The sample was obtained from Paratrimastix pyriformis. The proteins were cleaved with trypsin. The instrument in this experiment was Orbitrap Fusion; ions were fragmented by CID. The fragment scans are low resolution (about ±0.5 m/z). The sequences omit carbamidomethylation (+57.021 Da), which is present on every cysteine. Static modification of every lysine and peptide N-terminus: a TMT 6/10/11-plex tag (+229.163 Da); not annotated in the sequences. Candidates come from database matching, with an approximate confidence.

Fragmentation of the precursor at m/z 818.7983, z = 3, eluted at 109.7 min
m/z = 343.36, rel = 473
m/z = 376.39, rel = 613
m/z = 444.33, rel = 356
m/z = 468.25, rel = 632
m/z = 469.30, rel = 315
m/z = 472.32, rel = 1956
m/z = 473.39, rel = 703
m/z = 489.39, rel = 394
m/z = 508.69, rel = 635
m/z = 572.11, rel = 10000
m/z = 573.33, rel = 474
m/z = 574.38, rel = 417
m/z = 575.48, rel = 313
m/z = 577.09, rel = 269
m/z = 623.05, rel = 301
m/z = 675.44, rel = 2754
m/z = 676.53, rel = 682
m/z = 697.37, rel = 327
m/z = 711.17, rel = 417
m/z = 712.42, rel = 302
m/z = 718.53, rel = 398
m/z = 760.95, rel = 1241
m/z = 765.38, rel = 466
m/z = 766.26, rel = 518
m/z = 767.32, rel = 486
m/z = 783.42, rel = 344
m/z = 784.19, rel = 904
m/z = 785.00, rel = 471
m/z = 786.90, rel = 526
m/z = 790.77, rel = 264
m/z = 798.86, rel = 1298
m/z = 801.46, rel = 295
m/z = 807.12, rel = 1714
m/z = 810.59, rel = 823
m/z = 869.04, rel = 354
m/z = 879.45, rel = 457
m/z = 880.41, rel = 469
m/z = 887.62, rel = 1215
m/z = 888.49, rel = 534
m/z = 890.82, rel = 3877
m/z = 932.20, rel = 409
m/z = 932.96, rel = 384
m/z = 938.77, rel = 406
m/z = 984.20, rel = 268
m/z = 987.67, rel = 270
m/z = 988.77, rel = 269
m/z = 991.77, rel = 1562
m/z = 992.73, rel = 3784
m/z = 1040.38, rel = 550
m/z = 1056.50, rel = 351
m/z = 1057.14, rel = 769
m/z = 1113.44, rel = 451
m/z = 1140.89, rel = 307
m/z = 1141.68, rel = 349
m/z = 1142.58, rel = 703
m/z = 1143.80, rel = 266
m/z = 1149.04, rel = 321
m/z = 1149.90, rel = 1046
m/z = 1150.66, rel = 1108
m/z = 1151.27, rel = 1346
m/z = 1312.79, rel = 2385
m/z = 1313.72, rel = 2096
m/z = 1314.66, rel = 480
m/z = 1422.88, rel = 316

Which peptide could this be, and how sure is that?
{"LEPQIQMAGDVRPDSVIK": 0.99}

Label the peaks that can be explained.
b1: 343.36
y1: 376.39
b2: 472.32
b2 M+1: 473.39
y2: 489.39
y8++: 572.11
y4: 675.44
y4 M+1: 676.53
b5: 810.59
y6: 887.62
y6 M+1: 888.49
b14++: 890.82
b6: 938.77
b10: 1312.79
b10 M+1: 1313.72

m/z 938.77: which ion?
The signal at m/z 938.77 is annotated b6: the first 6 residues (LEPQIQ), charge 1+.

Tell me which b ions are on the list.
b1, b2, b5, b6, b10 and b14.

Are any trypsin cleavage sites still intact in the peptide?
Zero.

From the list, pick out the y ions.
y1, y2, y4, y6 and y8.